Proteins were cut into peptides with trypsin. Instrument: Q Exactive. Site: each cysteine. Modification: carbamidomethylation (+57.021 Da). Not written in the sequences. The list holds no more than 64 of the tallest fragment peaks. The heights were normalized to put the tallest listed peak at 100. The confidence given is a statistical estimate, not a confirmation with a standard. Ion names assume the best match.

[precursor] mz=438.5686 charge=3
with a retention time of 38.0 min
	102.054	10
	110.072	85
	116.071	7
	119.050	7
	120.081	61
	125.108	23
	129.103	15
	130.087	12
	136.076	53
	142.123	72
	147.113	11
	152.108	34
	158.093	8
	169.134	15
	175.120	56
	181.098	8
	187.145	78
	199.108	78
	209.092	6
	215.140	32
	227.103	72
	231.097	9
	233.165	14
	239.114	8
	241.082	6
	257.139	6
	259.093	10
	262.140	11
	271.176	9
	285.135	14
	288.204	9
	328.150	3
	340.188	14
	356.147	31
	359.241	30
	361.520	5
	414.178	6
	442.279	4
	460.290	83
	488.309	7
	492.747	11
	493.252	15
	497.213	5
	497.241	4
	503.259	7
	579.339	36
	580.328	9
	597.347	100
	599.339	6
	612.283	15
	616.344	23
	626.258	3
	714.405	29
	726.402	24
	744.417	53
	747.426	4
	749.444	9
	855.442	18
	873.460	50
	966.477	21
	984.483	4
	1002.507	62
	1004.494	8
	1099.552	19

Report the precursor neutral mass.
Taking the proton mass 1.00728 off the m/z and then multiplying by 3 gives 1312.684 Da.

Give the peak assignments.
175.120	y1
288.204	y2
359.241	y3
460.290	y4
597.347	y5
744.417	y6
873.460	y7
1002.507	y8
1099.552	y9
215.140	b2
158.093	y1-NH3
271.176	y2-NH3
442.279	y4-H2O
579.339	y5-H2O
580.328	y5-NH3
726.402	y6-H2O
855.442	y7-H2O
984.483	y8-H2O
492.747	y8-H2O^2
187.145	a2
181.098	internal-TP-H2O
199.108	internal-TP
209.092	internal-PE-H2O
227.103	internal-PE
231.097	internal-EE-CO
239.114	internal-HT
241.082	internal-EE-H2O
257.139	internal-FH-CO
259.093	internal-EE
285.135	internal-FH
328.150	internal-TPE
356.147	internal-PEE
414.178	internal-EFH
102.054	imm. E
110.072	imm. H
120.081	imm. F

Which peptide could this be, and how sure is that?
1) LTPEEFHTAIR [confident, 99%]

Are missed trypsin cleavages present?
Zero missed sites.

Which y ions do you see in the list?
y1, y2, y3, y4, y5, y6, y7, y8 and y9.